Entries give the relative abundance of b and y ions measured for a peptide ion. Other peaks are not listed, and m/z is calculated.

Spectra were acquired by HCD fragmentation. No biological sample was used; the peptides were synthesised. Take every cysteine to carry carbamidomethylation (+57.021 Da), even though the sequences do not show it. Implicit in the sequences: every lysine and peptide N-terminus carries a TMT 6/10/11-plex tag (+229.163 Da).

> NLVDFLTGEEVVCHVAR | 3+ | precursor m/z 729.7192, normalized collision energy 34
175.1190 9 y(1)
241.6453 3 y(4)^2
246.1561 11 y(2)
321.6606 7 y(5)^2
344.2131 5 b(1)
345.2245 10 y(3)
371.1949 8 y(6)^2
420.7291 7 y(7)^2
457.2972 15 b(2)
482.2834 18 y(4)
485.2504 5 y(8)^2
549.7717 3 y(9)^2
556.3656 17 b(3)
578.2824 9 y(10)^2
628.8062 12 y(11)^2
642.3140 43 y(5)
671.3926 100 b(4)
685.3483 2 y(12)^2
741.3824 54 y(6)
818.4610 91 b(5)
840.4509 31 y(7)
921.9665 1 b(14)^2
922.4722 1 y(16)^2
931.5450 39 b(6)
969.4935 27 y(8)
971.5007 3 b(15)^2
1032.5928 11 b(7)
1089.6141 5 b(8)
1098.5360 10 y(9)
1155.5575 35 y(10)
1218.6567 5 b(9)
1256.6052 29 y(11)
1347.6993 7 b(10)
1369.6892 3 y(12)
1446.7678 2 b(11)

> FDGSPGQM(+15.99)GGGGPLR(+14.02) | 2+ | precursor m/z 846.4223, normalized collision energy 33
189.1346 34 y(1)
377.2386 25 b(1)
399.2714 3 y(3)
456.2929 4 y(4)
492.2656 100 b(2)
513.3143 2 y(5)
528.7664 6 y(11)^2
549.2870 16 b(3)
570.3358 5 y(6)
627.3573 13 y(7)
636.3190 67 b(4)
733.3718 1 b(5)
774.3927 3 y(8)
790.3933 9 b(6)
902.4512 2 y(9)
918.4518 18 b(7)
959.4727 2 y(10)
1056.5255 17 y(11)
1065.4873 3 b(8)
1122.5087 3 b(9)
1143.5575 3 y(12)
1179.5302 2 b(10)
1200.5790 19 y(13)
1236.5516 3 b(11)
1293.5731 5 b(12)
1315.6060 7 y(14)
1503.7100 2 b(14)

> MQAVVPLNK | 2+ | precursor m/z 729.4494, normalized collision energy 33
350.7314 1 y(4)^2
361.2107 30 b(1)
376.2757 17 y(1)
489.2693 25 b(2)
490.3187 14 y(2)
560.3064 32 b(3)
603.4027 3 y(3)
659.3748 53 b(4)
700.4555 100 y(4)
758.4432 57 b(5)
799.5239 20 y(5)
898.5923 7 y(6)
968.5800 2 b(7)
969.6295 7 y(7)
1082.6229 2 b(8)
1097.6880 5 y(8)

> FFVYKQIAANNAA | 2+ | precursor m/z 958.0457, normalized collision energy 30
377.2386 30 b(1)
389.1779 4 y(4)
524.3070 21 b(2)
623.3754 22 b(3)
636.3813 35 b(6)^2
692.9233 63 b(7)^2
728.4418 74 b(8)^2
763.9604 47 b(9)^2
786.4388 10 b(4)
820.9819 51 b(10)^2
878.0034 100 b(11)^2
913.5219 72 b(12)^2
1129.6527 11 y(9)
1143.6967 6 b(5)
1271.7552 11 b(6)
1292.7161 13 y(10)
1384.8394 8 b(7)
1391.7844 4 y(11)
1455.8765 9 b(8)
1538.8528 6 y(12)